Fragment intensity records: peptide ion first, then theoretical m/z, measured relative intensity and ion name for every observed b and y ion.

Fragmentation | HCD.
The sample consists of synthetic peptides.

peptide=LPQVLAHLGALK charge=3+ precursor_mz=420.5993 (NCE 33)
147.113 / 100 = y1
211.144 / 23 = b2
260.197 / 39 = y2
319.703 / 30 = y6²⁺
331.234 / 8 = y3
339.203 / 5 = b3
355.221 / 30 = y7²⁺
380.229 / 17 = b7²⁺
388.255 / 75 = y4
411.763 / 27 = y8²⁺
438.271 / 22 = b4
461.298 / 25 = y9²⁺
465.282 / 4 = b9²⁺
500.801 / 5 = b10²⁺
501.340 / 76 = y5
525.327 / 7 = y10²⁺
573.853 / 15 = y11²⁺
622.392 / 6 = b6
638.398 / 47 = y6
709.436 / 63 = y7
759.451 / 5 = b7
822.520 / 69 = y8
921.588 / 40 = y9
1049.647 / 8 = y10

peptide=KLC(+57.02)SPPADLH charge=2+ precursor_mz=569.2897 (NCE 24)
156.077 / 100 = y1
242.186 / 13 = b2
269.161 / 64 = y2
384.188 / 5 = y3
402.217 / 9 = b3
448.700 / 5 = y8²⁺
489.249 / 11 = b4
505.242 / 9 = y9²⁺
552.278 / 8 = y5
649.330 / 35 = y6
736.362 / 20 = y7
754.392 / 4 = b7
869.419 / 61 = b8
896.393 / 31 = y8
982.503 / 58 = b9
1009.477 / 24 = y9

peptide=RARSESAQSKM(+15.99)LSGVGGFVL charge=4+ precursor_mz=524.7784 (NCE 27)
132.102 / 100 = y1
231.170 / 21 = y2
443.728 / 6 = b8²⁺
471.279 / 4 = b4
487.244 / 4 = b9²⁺
492.282 / 5 = y5
502.588 / 4 = b14³⁺
535.611 / 7 = b15³⁺
551.292 / 4 = b10²⁺
554.618 / 3 = b16³⁺
573.625 / 43 = b17³⁺
600.321 / 4 = b5
622.648 / 52 = b18³⁺
623.656 / 11 = y18³⁺
624.809 / 4 = b11²⁺
647.335 / 10 = y19³⁺
655.671 / 14 = b19³⁺
681.351 / 6 = b12²⁺
859.934 / 9 = b17²⁺
933.468 / 24 = b18²⁺
934.980 / 9 = y18²⁺

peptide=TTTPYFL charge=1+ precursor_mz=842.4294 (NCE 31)
132.102 / 2 = y1
203.103 / 2 = b2
279.170 / 20 = y2
401.203 / 2 = b4
442.234 / 5 = y3
539.286 / 100 = y4
564.266 / 5 = b5
640.334 / 19 = y5
711.335 / 6 = b6

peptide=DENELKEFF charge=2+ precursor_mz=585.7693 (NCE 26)
166.086 / 100 = y1
245.077 / 56 = b2
313.155 / 27 = y2
359.120 / 16 = b3
365.174 / 1 = b6²⁺
406.713 / 1 = y6²⁺
429.696 / 7 = b7²⁺
442.197 / 3 = y3
463.735 / 10 = y7²⁺
488.162 / 30 = b4
503.230 / 3 = b8²⁺
528.256 / 1 = y8²⁺
570.292 / 37 = y4
601.246 / 15 = b5
683.376 / 44 = y5
729.341 / 4 = b6
812.419 / 17 = y6
858.384 / 49 = b7
926.462 / 44 = y7
1005.452 / 45 = b8